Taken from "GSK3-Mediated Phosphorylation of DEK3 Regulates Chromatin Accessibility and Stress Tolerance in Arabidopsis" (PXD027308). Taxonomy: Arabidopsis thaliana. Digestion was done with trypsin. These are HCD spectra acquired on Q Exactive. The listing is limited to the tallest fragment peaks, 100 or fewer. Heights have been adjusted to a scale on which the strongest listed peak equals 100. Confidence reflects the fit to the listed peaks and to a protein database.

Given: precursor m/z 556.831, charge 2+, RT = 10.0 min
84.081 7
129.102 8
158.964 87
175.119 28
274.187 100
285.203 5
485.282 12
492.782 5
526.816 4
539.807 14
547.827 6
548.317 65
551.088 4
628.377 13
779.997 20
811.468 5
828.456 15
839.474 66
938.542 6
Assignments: 274.187: y2, 839.474: b7, 548.317: prec-NH3 2+, 175.119: y1, 828.456: y7, 628.377: y5, 485.282: b4, 84.081: imm(K-NH3), 938.542: b8, 547.827: prec-H2O 2+, 492.782: y8 2+, 285.203: b2
Top candidate: KRAEKPEVR
Confidence: very strong, 98%
Theoretical neutral mass: 1111.6462 Da
Explained intensity: 70%
Bond coverage: 5 of 8
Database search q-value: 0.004
Neutral mass: 1111.647 Da